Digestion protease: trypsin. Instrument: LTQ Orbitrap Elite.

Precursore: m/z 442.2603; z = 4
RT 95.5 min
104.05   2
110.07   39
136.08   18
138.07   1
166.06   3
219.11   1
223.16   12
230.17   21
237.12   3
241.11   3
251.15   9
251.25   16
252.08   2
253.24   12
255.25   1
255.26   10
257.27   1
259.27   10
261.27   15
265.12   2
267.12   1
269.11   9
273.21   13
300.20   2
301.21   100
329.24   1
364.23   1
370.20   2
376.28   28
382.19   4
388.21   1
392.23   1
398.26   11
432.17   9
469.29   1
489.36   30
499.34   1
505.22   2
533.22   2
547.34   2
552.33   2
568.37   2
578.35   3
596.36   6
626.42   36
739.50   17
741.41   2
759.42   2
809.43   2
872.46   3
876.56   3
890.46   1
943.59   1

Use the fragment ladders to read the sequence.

Neutral mass 1765.012 Da (precursor m/z 442.2603, 4+).

Start at 19.018 (water plus a proton) and follow the y series from the C-terminus:
y1 376.28: +357.26 = K(+229.16)
y2 489.36: +113.08 = L/I
y3 626.42: +137.06 = H
y4 739.50: +113.08 = L/I
y5 876.56: +137.06 = H
Step from the final y ion to the whole peptide (MH+): 889.46 = an unresolved gap

We read the b series from the N-terminus, starting from a proton (1.007):
b1 301.21: +300.20 = A with the terminal +229.16
b2 398.26: +97.05 = P
b4 596.36: +198.10 = maybe P + T; order not shown
b5 759.42: +163.06 = Y
b6 890.46: +131.04 = M

Sequence with mass gaps: [TMT6plex]-AP[198.10]YMHLHLK[TMT6plex]. L = Leu or Ile.

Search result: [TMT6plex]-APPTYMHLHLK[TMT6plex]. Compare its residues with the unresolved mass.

PT weighs 198.100, for the gap of 198.10.
Peptide mass: 1765.011 Da (calculated).

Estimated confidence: high, 99%
Identified fragments: 376.28 [y1 +K[TMT6plex]]; 489.36 [y2 +L]; 626.42 [y3 +H]; 739.50 [y4 +L]; 876.56 [y5 +H]; 301.21 [b1 +[TMT6plex]-A]; 398.26 [b2 +P]; 596.36 [b4 +PT]; 759.42 [b5 +Y]; 890.46 [b6 +M]; 578.35 [b4-H2O]; 741.41 [b5-H2O]; 872.46 [b6-H2O]; 273.21 [a1]; 568.37 [a4]; 223.16 [int HL-CO]; 237.12 [int TY-CO]; 241.11 [int MH-CO]; 251.15 [int HL]; 265.12 [int TY]; 269.11 [int MH]; 364.23 [int LHL]; 382.19 [int MHL]; 388.21 [int HLH]; 432.17 [int YMH]; 533.22 [int TYMH]; 104.05 [imm M]; 110.07 [imm H]; 136.08 [imm Y]; 230.17 [cleaved tag]